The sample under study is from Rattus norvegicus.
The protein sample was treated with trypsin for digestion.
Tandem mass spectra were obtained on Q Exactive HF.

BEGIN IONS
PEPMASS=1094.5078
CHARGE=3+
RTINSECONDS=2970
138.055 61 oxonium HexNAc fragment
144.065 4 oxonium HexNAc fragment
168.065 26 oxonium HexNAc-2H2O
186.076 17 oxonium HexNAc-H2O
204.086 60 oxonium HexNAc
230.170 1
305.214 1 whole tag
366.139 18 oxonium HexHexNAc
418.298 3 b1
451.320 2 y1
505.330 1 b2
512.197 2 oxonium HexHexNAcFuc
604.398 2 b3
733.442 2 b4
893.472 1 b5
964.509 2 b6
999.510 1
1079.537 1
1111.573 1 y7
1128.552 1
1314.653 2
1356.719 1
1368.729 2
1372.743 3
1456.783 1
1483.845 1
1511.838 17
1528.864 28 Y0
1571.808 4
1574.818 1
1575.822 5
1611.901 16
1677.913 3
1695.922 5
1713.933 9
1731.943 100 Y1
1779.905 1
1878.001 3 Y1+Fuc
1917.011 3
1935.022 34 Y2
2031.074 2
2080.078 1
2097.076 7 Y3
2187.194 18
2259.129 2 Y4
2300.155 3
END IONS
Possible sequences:
1) (tmtpro)-LSVEC(cam)ANK(tmtpro) carrying about 1753 Da of N-glycan of unsettled composition (confidence 0.90)